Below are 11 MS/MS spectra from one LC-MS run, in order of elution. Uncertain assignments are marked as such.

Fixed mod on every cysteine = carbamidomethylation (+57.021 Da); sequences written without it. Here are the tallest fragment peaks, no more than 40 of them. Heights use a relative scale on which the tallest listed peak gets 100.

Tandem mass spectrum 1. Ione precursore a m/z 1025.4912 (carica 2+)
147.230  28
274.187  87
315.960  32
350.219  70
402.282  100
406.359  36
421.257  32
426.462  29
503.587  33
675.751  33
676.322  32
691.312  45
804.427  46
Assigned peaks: y3 = 402.282 | b3 = 350.219 | y7 = 804.427 | b4 = 421.257
Suggested sequence: VLHAQCHSTPDSAEDVRK, tentative, 60%

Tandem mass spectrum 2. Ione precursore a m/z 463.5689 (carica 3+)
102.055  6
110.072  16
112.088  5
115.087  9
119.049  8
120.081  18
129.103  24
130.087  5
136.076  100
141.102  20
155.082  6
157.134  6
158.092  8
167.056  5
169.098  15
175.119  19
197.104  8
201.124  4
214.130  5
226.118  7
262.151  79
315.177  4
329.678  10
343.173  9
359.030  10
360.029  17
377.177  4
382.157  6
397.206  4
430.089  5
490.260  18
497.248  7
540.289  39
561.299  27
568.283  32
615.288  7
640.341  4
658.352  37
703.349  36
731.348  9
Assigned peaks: imm(Y) = 136.076 | y2 = 262.151 | a6 = 540.289 | y6 = 658.352 | a7 = 703.349 | b6 = 568.283 | y5 = 561.299 | int(PA-CO) = 141.102 | y1 = 175.119 | y4 = 490.260 | int(PA) = 169.098 | y6^2+ = 329.678 | b3 = 343.173 | b7 = 731.348 | b2-NH3 = 197.104 | y1-NH3 = 158.092 | b5 = 497.248 | int(PGA) = 226.118 | int(PG) = 155.082 | imm(E) = 102.055 | imm(R-NH3) = 112.088 | b2 = 214.130 | y3 = 377.177 | a3 = 315.177 | int(PALD) = 397.206 | y6-H2O = 640.341
Suggested sequence: GREPGAYPALDSR, firm, 99%
Error: +0.3 ppm

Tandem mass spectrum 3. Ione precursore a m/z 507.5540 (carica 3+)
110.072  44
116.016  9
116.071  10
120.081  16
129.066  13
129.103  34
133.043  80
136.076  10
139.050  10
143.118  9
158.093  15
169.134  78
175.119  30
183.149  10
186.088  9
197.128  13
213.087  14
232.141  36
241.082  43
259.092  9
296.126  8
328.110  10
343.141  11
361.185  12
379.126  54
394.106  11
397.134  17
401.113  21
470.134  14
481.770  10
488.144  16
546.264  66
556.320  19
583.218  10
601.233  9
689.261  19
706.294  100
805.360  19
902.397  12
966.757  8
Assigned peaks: y6 = 706.294 | imm(C(cam)) = 133.043 | int(PV-CO) = 169.134 | y5 = 546.264 | b2-H2O = 241.082 | y2 = 232.141 | y1 = 175.119 | b3-H2O = 401.113 | y6-NH3 = 689.261 | y7 = 805.360 | b4-H2O = 488.144 | y1-NH3 = 158.093 | int(PV) = 197.128 | y3 = 361.185 | int(GQ) = 186.088 | b5-H2O = 601.233 | b2 = 259.092
Suggested sequence: EECSIPVCGQEGR, firm, 99%
Error: +0.4 ppm

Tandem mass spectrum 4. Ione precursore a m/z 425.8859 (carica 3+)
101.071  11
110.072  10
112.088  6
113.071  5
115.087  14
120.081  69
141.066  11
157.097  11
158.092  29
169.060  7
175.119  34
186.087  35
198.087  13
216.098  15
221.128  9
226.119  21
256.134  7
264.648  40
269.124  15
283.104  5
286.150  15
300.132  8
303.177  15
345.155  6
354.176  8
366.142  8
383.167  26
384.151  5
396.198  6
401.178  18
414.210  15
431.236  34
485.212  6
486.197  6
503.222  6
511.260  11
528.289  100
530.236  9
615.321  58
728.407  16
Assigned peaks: y4 = 528.289 | imm(F) = 120.081 | y5 = 615.321 | y4^2+ = 264.648 | b2 = 186.087 | y3 = 431.236 | y1 = 175.119 | a2 = 158.092 | b4-H2O = 383.167 | int(PQ) = 226.119 | b4 = 401.178 | y6 = 728.407 | y2 = 303.177 | int(NT) = 216.098 | y3-NH3 = 414.210 | y2-NH3 = 286.150 | int(NT-H2O) = 198.087 | imm(Q) = 101.071 | y4-NH3 = 511.260 | b5-H2O = 530.236 | b3 = 300.132 | int(PQQ) = 354.176 | y4-NH3^2+ = 256.134 | b2-NH3 = 169.060 | imm(R-NH3) = 112.088 | b4-NH3 = 384.151 | b3-NH3 = 283.104
Suggested sequence: NANTFISPQQR, firm, 99%
Error: -0.7 ppm

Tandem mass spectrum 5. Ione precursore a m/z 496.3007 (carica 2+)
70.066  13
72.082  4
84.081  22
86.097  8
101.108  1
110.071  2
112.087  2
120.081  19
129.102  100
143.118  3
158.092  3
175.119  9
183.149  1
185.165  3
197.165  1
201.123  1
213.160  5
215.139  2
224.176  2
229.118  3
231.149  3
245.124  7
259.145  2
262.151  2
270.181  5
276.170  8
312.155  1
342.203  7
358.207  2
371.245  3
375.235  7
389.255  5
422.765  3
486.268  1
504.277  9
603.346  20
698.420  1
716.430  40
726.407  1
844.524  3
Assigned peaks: y6 = 716.430 | imm(K-NH3) = 84.081 | y5 = 603.346 | imm(F) = 120.081 | y1 = 175.119 | b2 = 276.170 | imm(L/I) = 86.097 | y3 = 375.235 | int(LLD) = 342.203 | b3 = 389.255 | b3-H2O = 371.245 | y1-NH3 = 158.092 | y3-NH3 = 358.207 | b2-NH3 = 259.145 | imm(R-NH3) = 112.087 | a1 = 101.108 | y6-H2O = 698.420
Suggested sequence: KFLLDSLR, fair, 70%; alternatively KLFLDSLR, speculative, 5%

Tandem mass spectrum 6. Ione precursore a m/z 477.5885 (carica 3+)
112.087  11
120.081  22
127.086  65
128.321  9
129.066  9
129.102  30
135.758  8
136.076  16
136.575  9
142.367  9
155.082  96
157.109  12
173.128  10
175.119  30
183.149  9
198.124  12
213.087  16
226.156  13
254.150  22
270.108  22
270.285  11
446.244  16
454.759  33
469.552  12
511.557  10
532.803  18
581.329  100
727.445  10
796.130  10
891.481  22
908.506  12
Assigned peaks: y10^2+ = 581.329 | b2 = 155.082 | a2 = 127.086 | y7^2+ = 454.759 | y1 = 175.119 | b3 = 270.108 | y7-NH3 = 891.481 | imm(F) = 120.081 | int(PGV) = 254.150 | y9^2+ = 532.803 | int(PD) = 213.087 | y7-NH3^2+ = 446.244 | imm(Y) = 136.076 | y1-H2O = 157.109 | y7 = 908.506 | imm(R-NH3) = 112.087
Suggested sequence: GPDPGVPAYRFVR, good, 90%
Error: -2.1 ppm

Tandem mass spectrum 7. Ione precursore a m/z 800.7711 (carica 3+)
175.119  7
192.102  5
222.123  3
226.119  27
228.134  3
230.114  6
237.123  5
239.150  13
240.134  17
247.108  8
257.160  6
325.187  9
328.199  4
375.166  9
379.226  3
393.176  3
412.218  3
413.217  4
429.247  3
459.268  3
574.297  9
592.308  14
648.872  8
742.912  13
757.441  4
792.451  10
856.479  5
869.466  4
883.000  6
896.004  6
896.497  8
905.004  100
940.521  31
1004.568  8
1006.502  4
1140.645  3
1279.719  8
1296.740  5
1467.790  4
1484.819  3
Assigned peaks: y17^2+ = 905.004 | y18^2+ = 940.521 | int(PQ) = 226.119 | b5 = 592.308 | y14^2+ = 742.912 | y15^2+ = 792.451 | b3-H2O = 375.166 | int(PQV) = 325.187 | b5-H2O = 574.297 | y12-NH3 = 1279.719 | y12^2+ = 648.872 | y17-NH3^2+ = 896.497 | y19^2+ = 1004.568 | b2-H2O = 247.108 | y1 = 175.119 | int(TQ) = 230.114 | int(QK) = 257.160 | y17-H2O^2+ = 896.004 | y16^2+ = 856.479 | y12 = 1296.740 | a2 = 237.123 | y3-NH3 = 328.199 | y14-NH3 = 1467.790 | y7 = 757.441 | y8-NH3 = 869.466 | b3 = 393.176 | int(PQVS) = 412.218 | y14 = 1484.819 | y7^2+ = 379.226 | int(TQKA) = 429.247 | y4 = 459.268 | int(QV) = 228.134
Suggested sequence: YTQKAPQVSTPTLVEAARNLGR, good, 90%
Error: -0.3 ppm

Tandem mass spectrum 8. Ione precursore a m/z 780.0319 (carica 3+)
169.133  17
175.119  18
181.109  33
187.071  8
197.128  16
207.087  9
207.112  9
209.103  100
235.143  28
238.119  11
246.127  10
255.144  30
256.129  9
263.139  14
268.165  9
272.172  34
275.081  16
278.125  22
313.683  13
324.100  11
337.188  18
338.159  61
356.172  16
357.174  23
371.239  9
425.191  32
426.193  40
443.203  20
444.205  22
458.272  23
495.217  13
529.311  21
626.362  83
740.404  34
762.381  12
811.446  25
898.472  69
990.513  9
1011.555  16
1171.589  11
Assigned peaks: y6 = 626.362 | y9 = 898.472 | y7 = 740.404 | y2 = 272.172 | y2-NH3 = 255.144 | a2 = 235.143 | y8 = 811.446 | int(NLE) = 357.174 | y4 = 458.272 | y5 = 529.311 | y1 = 175.119 | int(VP-CO) = 169.133 | int(VP) = 197.128 | int(CN) = 275.081 | y10 = 1011.555 | b2 = 263.139 | y6^2+ = 313.683 | int(PAS-H2O) = 238.119 | y11 = 1171.589 | int(YC) = 324.100 | y3 = 371.239 | int(PAS) = 256.129 | int(GE) = 187.071
Suggested sequence: VYCNLETGETCISANPASVPR, firm, 99%
Error: +0.4 ppm

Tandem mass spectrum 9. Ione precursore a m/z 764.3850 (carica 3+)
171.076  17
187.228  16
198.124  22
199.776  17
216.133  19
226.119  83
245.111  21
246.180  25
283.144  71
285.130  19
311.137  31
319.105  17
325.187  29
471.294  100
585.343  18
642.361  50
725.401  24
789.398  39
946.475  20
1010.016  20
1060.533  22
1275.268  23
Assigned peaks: y4 = 471.294 | int(PQ) = 226.119 | a2 = 283.144 | y6 = 642.361 | y7 = 789.398 | b2 = 311.137 | int(PQV) = 325.187 | y2 = 246.180 | int(PQ-CO) = 198.124 | y10 = 1060.533 | int(SK) = 216.133 | y5 = 585.343 | int(M[Oxidation]GN) = 319.105
Suggested sequence: YFSKFGDLSSVSAIM[Oxidation]GNPQVK, good, 90%
Error: +1.2 ppm

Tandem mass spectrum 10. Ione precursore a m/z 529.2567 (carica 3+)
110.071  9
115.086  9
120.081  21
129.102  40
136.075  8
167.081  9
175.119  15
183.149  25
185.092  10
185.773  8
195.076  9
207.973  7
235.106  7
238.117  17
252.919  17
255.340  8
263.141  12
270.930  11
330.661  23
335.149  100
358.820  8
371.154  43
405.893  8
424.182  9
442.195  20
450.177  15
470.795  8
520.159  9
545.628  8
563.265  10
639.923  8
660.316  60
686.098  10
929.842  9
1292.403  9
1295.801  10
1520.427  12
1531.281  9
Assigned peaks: y2 = 335.149 | y5 = 660.316 | int(PSAD) = 371.154 | y5^2+ = 330.661 | int(PSADA) = 442.195 | y3 = 450.177 | y1 = 175.119 | y4 = 563.265
Suggested sequence: EEPSADALLPIDCR, good, 90%
Error: +1.8 ppm

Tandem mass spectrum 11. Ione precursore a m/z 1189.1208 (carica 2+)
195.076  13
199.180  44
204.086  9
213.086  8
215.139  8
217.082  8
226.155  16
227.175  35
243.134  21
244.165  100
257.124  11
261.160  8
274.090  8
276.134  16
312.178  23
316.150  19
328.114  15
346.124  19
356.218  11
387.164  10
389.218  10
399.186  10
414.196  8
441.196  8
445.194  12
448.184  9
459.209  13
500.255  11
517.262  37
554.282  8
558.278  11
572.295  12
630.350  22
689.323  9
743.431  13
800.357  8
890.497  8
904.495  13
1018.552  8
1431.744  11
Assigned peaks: y2 = 244.165 | a2 = 199.180 | y5 = 517.262 | b2 = 227.175 | y6 = 630.350 | int(LE) = 243.134 | int(ETD) = 346.124 | int(TDV) = 316.150 | int(FQ) = 276.134 | y2-H2O = 226.155 | int(ETD-H2O) = 328.114 | int(LETD) = 459.209 | y7 = 743.431 | int(ETDV) = 445.194 | b5 = 572.295 | b3 = 356.218 | y13 = 1431.744 | int(QQ) = 257.124 | int(QFL) = 389.218 | y4-NH3 = 399.186 | int(FQGD) = 448.184 | int(DP) = 213.086 | int(FL) = 261.160 | int(TD) = 217.082 | int(QGDI) = 414.196 | y9 = 1018.552 | b5-H2O = 554.282 | y8 = 890.497 | int(IT) = 215.139
Suggested sequence: ILETDVFQGDIQQFLITGDPK, firm, 99%
Error: +2.4 ppm

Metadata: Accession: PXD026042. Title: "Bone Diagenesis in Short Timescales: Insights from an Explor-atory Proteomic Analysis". The sample is from Rattus rattus. Recorded for this sample: material: limb bone; extract: acid-insoluble guanidine hydrochloride extract. The digest was prepared with trypsin. The measurements were made on Q Exactive HF.